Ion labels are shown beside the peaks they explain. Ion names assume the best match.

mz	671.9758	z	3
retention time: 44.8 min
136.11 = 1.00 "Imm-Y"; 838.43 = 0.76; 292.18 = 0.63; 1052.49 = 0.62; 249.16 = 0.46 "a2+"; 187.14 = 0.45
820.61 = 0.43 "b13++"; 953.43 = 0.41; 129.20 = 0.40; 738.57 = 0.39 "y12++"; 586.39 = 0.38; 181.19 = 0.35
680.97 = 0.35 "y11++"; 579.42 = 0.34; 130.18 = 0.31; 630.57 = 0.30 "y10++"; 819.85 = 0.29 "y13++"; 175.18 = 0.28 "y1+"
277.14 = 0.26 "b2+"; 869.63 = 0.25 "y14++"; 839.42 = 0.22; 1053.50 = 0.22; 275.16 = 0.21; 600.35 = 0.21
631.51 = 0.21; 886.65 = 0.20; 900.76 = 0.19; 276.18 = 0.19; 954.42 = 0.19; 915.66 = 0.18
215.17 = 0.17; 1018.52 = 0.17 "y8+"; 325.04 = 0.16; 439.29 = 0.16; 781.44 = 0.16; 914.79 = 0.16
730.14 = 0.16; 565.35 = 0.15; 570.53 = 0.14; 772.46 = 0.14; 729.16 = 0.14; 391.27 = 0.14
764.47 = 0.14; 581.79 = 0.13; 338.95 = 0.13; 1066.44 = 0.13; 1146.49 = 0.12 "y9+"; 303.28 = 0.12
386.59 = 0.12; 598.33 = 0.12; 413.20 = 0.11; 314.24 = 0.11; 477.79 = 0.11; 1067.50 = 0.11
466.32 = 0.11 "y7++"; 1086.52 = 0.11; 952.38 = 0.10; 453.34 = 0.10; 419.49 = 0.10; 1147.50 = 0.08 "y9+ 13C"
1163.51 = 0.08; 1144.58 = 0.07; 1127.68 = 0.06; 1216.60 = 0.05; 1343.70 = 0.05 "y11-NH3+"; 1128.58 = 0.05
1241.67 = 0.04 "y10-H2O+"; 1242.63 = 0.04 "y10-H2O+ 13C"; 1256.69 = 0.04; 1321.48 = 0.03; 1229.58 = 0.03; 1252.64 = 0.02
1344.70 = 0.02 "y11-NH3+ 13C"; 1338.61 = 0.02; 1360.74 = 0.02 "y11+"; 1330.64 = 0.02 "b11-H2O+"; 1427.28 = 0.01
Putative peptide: EFVYDTIQSHQYQCPR [near certain, 99%]
Elemental formula: C89H128N24O28S; Theoretical neutral mass: 2012.9051 Da; Backbone bonds with an ion: 10 of 15; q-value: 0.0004; Source protein: TNF receptor-associated factor 4 (Traf4, Q61382); Location: 201-216

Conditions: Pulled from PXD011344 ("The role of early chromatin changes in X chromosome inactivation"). Source species: Mus musculus. Sample conditions: strain: TX1072 female embryonic stem cell line or derived clone; material: embryonic stem cell nuclear extract; extract: anti-FLAG immunoprecipitation, on-bead digest. Protein cleavage by trypsin. Note that the data were acquired on Orbitrap Fusion with HCD fragmentation. Fragment tolerance: 0.5 m/z.